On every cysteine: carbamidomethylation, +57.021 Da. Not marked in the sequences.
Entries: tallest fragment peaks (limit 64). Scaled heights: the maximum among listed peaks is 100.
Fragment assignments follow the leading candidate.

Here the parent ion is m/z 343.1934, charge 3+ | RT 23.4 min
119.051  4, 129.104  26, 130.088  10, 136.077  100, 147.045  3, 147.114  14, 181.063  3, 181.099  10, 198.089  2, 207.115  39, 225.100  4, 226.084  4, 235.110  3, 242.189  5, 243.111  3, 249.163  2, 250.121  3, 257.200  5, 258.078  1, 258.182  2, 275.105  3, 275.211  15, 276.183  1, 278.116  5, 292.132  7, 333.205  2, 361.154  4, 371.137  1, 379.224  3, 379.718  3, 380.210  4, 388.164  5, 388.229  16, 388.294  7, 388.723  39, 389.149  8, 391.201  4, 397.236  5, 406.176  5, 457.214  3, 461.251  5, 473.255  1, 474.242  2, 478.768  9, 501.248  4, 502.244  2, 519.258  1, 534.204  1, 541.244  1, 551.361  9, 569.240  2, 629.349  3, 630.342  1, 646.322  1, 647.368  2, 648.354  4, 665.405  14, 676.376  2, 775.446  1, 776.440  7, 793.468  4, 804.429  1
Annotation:
129.104,y1-H2O
130.088,y1-NH3
136.077,immonium Y
147.114,y1
207.115,a2
235.110,b2
242.189,internal-IK
243.111,internal-QN
250.121,internal-NY-CO
257.200,y2-H2O
258.182,y2-NH3
275.211,y2
276.183,y4 2+
278.116,internal-NY
292.132,internal-YQ
333.205,y5 2+
388.294,y3
388.723,y6-NH3 2+
391.201,internal-NYI
397.236,y6 2+
406.176,internal-YQN
478.768,y7 2+
519.258,internal-QNYI
551.361,y4
569.240,internal-YQNY
665.405,y5
776.440,y6-NH3
793.468,y6
Best candidate: AYQNYIKK (0.99)
Mods: none | Calculated mass: 1026.5498 Da | Backbone bonds with an ion: 7 of 7 | Protein's organism: Homo sapiens | Order not fixed by the main ion series: none

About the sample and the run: The sample material stems from Homo sapiens. The digesting enzyme was trypsin. Fragmentation type: HCD.